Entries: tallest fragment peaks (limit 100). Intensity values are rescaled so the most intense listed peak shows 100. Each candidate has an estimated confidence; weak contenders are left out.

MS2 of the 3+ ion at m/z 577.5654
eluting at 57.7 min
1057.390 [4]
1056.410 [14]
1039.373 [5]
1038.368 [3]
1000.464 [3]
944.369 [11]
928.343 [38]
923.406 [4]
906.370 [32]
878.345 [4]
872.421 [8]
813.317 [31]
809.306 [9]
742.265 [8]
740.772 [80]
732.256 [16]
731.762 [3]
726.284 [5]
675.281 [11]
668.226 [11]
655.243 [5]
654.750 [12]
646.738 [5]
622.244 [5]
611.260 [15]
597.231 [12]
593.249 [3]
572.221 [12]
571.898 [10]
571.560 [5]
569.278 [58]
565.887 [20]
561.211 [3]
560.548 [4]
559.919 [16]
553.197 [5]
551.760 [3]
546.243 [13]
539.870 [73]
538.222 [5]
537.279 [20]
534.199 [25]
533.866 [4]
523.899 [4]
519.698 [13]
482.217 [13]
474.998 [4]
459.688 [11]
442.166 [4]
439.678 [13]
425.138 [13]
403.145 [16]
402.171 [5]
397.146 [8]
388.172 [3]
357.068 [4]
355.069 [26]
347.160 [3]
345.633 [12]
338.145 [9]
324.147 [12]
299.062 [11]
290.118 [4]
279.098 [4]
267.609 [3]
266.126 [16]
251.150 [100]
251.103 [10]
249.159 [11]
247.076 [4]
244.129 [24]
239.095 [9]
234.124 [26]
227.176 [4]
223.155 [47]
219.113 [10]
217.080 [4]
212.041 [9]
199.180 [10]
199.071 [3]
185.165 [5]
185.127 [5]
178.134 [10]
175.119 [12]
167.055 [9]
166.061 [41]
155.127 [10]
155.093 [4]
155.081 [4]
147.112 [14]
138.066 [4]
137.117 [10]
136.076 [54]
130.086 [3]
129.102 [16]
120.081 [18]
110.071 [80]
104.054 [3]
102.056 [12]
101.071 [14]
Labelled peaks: 175.119 -> y1 +R, 482.217 -> y3 +FC[Carbamidomethyl], 611.260 -> y4 +E, 726.284 -> y5 +D, 813.317 -> y6 +S, 928.343 -> y7 +D, 1056.410 -> y8 +Q, 597.231 -> y9 2+ +H, 654.750 -> y10 2+ +D, 740.772 -> y12 2+ +GD, 809.306 -> y13 2+ +H, 539.870 -> y13 3+, 251.150 -> b2 +LH, 538.222 -> b5 +GDD, 675.281 -> b6 +H, 338.145 -> b6 2+, 402.171 -> b7 2+ +Q, 459.688 -> b8 2+ +D, 593.249 -> y4-H2O, 1039.373 -> y8-NH3, 519.698 -> y8-H2O 2+, 731.762 -> y12-H2O 2+, 732.256 -> y12-NH3 2+, 223.155 -> a2, 571.560 -> parent-H2O 3+, 571.898 -> parent-NH3 3+, 266.126 -> internal HQ, 425.138 -> internal HGDD, 101.071 -> immonium Q, 102.056 -> immonium E, 110.071 -> immonium H, 120.081 -> immonium F
Peptide matches:
* LHGDDHQDSDEFC[Carbamidomethyl]R: near certain
Mods: carbamidomethylation on C13
Formula: C69H99N23O28S
Theoretical neutral mass: 1729.6751 Da
Share of listed intensity explained: 49%
Bond coverage: 11 of 13
Species: Homo sapiens
Stretches of unproven order: G3-D4, F12-C13

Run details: The analysed material came from Homo sapiens. Fragment ions were generated by HCD.